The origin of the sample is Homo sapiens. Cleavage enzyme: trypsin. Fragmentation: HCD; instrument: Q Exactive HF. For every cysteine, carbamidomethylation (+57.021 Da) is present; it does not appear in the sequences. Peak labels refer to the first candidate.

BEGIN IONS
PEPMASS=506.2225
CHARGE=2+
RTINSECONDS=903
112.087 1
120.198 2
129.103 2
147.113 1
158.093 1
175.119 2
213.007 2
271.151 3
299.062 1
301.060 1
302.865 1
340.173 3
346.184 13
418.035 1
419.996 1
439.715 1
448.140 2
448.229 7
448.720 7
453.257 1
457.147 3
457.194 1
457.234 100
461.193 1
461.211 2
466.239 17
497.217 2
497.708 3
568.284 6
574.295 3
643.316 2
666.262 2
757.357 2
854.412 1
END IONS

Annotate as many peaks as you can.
{"112.087": "immonium R-NH3", "158.093": "y1-NH3", "175.119": "y1", "271.151": "b2", "340.173": "b3-H3PO4", "346.184": "y4", "453.257": "b4-H3PO4", "457.234": "precursor-H3PO4++", "461.211": "y5", "497.217": "precursor-H2O++", "497.708": "precursor-NH3++", "568.284": "b5-H3PO4", "574.295": "y6", "643.316": "y7-H3PO4", "666.262": "b5", "757.357": "y8-H3PO4"}

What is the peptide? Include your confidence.
RNS(+79.97)LDGGGR - near certain

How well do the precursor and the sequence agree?
Taking 506.2220 as the calculated m/z, the error equals +1.0 ppm.

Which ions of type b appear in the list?
b2 and b5.

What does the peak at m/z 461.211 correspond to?
m/z: 461.211 | Ion: y5 | Description: the last 5 residues (DGGGR), charge 1+

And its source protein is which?
Kinesin-like protein KIF1C (KIF1C, O43896), residues 1031 to 1039.